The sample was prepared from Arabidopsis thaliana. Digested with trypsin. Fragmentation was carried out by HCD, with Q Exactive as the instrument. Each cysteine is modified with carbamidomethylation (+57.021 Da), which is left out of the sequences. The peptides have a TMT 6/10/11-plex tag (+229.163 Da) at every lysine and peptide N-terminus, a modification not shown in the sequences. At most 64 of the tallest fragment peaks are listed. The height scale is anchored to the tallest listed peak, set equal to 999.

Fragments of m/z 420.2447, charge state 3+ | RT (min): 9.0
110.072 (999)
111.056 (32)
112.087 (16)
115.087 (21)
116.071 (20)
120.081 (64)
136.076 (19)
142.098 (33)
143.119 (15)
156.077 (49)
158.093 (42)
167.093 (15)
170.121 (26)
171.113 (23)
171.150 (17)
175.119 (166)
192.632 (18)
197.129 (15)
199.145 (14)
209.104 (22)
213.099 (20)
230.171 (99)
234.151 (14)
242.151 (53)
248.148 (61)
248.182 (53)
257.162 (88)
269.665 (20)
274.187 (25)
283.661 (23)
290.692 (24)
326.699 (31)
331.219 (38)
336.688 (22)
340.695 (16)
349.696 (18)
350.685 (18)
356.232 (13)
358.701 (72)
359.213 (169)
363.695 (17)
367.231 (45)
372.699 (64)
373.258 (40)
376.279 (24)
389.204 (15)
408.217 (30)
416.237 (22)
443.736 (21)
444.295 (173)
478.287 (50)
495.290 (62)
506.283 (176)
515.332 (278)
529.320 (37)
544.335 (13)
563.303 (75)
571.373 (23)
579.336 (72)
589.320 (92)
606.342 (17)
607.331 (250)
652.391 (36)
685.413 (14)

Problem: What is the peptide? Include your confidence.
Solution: EFTHAAVVR
Posterior probability: 0.99
Alternative assignments: none found

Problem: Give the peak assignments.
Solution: H immonium at 110.072 | y5 at 515.332 | b3 at 607.331 | b2 at 506.283 | y4 at 444.295 | b1 at 359.213 | y1 at 175.119 | intact tag at 230.171 | b3-18 at 589.320 | y2-17 at 257.162 | a3 at 579.336 | F immonium at 120.081 | b4^2 at 372.699 | internal AAV at 242.151 | a2 at 478.287 | y1-17 at 158.093 | y3 at 373.258 | a1 at 331.219 | y6 at 652.391 | y6^2 at 326.699 | b5^2 at 408.217 | y2 at 274.187 | internal AV at 171.113 | internal HA at 209.104 | b6^2 at 443.736 | internal VV-28 at 171.150 | b4-18^2 at 363.695 | R-17 immonium at 112.087 | internal AV-28 at 143.119 | internal VV at 199.145 | y3-17 at 356.232